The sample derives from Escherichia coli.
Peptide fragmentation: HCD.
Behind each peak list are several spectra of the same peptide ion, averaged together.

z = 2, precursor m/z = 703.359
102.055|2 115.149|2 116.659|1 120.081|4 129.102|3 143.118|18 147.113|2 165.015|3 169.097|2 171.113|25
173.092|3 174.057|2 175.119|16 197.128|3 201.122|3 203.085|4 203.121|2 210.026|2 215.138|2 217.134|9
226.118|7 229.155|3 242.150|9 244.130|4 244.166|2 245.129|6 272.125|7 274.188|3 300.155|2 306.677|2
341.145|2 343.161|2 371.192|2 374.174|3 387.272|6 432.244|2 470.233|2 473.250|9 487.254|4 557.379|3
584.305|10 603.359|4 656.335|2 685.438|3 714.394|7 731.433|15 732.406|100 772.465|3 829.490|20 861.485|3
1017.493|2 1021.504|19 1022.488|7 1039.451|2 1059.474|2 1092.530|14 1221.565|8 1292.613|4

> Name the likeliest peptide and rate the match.
AVAEAC[Dioxidation]GSQAVIVR, probability 99%

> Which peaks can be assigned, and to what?
Imm-E 102.06 | a2 143.12 | b2 171.11 | y1 175.12 | b3 242.15 | internal-AEA 272.13 | y2 274.19 | internal-VAE 300.16 | b4 371.19 | y3 387.27 | y5 557.38 | y6 685.44 | y7 772.47 | y8 829.49

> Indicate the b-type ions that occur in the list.
b2, b3 and b4.

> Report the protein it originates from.
Phosphoenolpyruvate-protein phosphotransferase (ptsI, P08839), residues 319 to 332.

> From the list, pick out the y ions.
y1, y2, y3, y5, y6, y7 and y8.

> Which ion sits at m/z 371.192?
Identity of m/z 371.192: b4 - the first 4 residues (AVAE), charge 1+.